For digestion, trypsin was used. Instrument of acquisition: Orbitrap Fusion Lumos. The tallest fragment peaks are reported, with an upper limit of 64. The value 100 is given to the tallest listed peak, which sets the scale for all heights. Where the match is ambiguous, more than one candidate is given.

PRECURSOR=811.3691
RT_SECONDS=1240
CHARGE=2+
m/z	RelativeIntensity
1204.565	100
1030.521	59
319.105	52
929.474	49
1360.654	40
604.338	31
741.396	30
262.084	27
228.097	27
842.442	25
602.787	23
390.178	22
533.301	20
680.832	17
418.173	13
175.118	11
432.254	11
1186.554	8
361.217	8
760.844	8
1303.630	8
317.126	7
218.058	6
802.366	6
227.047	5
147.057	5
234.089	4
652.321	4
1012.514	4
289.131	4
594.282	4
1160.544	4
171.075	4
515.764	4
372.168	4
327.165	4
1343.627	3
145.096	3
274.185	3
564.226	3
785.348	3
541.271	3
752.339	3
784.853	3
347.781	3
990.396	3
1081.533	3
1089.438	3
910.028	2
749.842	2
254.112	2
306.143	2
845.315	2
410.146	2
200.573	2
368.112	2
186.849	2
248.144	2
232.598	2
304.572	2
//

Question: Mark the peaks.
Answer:
175.118: y1
218.058: internal C[Carbamidomethyl]G
234.089: a2
262.084: b2
274.185: y2
317.126: internal C[Carbamidomethyl]GV
319.105: b3
361.217: y3
390.178: a4
418.173: b4
432.254: y4
515.764: y10²⁺
533.301: y5
602.787: y11²⁺
604.338: y6
652.321: y12²⁺
680.832: y13²⁺
741.396: y7
752.339: y14-NH3²⁺
760.844: y14²⁺
802.366: p-H2O²⁺
842.442: y8
929.474: y9
1012.514: y10-H2O
1030.521: y10
1089.438: b10
1186.554: y11-H2O
1204.565: y11
1303.630: y12
1343.627: y13-NH3
1360.654: y13

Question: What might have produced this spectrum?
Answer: TC[Carbamidomethyl]GVC[Propionamide]TSTHATASVR
Reliability: 90%
Next best: none

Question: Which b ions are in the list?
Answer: b2, b3, b4 and b10.

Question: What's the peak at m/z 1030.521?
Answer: The ion at m/z 1030.521 is y10, corresponding to the last 10 residues (TSTHATASVR), charge 1+.

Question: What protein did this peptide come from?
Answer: Nickel-dependent hydrogenase, large subunit (Fjoh_3907, A5FD05), residues 60 to 74.